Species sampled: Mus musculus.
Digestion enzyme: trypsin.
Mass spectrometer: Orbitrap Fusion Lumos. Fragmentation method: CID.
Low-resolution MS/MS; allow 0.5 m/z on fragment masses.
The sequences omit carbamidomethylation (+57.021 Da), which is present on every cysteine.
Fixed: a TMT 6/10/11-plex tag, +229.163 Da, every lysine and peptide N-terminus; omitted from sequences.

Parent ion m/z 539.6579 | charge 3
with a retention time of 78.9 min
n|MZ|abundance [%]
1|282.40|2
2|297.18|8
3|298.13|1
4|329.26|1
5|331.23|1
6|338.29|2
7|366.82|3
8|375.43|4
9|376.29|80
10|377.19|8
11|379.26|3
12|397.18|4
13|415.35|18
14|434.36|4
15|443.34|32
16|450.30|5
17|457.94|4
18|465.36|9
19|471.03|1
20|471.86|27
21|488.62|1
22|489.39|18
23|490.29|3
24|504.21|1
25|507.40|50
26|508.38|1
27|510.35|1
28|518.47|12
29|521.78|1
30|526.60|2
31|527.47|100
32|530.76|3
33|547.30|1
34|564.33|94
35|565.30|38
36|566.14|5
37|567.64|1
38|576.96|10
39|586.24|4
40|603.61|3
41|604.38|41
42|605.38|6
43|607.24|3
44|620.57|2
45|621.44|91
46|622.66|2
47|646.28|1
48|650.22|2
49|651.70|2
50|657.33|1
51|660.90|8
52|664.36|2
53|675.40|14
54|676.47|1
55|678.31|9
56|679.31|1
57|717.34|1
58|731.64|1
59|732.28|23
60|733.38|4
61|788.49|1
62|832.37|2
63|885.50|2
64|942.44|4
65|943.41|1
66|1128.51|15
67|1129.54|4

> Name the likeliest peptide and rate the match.
QLGYPPGWLK (confidence 0.98)

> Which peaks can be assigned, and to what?
y3²⁺ 338.29
y4²⁺ 366.82
y1 376.29
y1 iso1 377.19
y5²⁺ 415.35
b6-H2O²⁺ 434.36
b6²⁺ or a2 443.34
b7²⁺ 471.86
y2 489.39
y2 iso1 490.29
b9²⁺ 621.44
y3 675.40
y3 iso1 676.47
y4 732.28
y4 iso1 733.38
b7 942.44
b7 iso1 943.41
b8 1128.51
b8 iso1 1129.54

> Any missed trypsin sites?
It has none.

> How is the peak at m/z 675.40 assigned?
The signal at m/z 675.40 corresponds to y3, namely the last 3 residues (WLK), charge 1+.

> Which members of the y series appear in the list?
y1, y2, y3, y4 and y5.